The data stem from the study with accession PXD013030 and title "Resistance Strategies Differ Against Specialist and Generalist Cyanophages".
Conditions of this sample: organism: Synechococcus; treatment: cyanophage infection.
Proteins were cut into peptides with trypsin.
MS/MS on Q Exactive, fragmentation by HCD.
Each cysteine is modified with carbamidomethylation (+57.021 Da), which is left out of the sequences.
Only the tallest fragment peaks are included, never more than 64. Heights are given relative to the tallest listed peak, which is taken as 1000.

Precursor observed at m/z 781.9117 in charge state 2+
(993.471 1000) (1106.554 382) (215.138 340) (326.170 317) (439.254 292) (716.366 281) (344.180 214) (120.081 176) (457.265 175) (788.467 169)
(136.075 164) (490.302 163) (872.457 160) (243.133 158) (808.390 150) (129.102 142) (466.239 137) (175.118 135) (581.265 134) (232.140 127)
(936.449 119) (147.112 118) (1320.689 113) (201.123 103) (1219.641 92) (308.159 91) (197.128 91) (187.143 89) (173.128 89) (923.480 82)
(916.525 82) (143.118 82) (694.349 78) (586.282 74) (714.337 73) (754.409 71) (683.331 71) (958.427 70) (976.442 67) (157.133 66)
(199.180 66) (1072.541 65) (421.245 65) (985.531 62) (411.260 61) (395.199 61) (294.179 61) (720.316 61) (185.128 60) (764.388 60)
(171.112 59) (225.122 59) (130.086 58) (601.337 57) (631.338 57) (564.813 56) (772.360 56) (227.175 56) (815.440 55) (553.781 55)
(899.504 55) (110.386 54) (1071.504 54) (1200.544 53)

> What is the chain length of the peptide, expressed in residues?
Peptide length = 14 residues.

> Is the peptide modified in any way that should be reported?
Modifications to report: none.

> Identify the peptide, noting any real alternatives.
EITLLGQNIDAYGR
Conf.: 0.99

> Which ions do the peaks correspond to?
993.471 y9; 1106.554 y10; 215.138 a2; 326.170 b3-18; 439.254 b4-18; 344.180 b3; 457.265 b4; 136.075 Imm-Y; 243.133 b2; 808.390 y7; 466.239 y4; 175.118 y1; 581.265 y5; 232.140 y2; 936.449 y8; 1320.689 y12; 1219.641 y11; 143.118 int LG-28; 694.349 y6; 976.442 y9-17; 199.180 int LL-28; 395.199 y3; 171.112 int LG; 225.122 b2-18; 227.175 int LL; 553.781 y10^2

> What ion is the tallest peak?
Peak m/z 993.471 -> y9: the last 9 residues (GQNIDAYGR), charge 1+.

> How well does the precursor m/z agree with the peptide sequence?
With a calculated m/z of 781.9123, the error comes to -0.8 ppm.

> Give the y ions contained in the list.
y1, y2, y3, y4, y5, y6, y7, y8, y9, y10, y11 and y12.

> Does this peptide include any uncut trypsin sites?
Zero.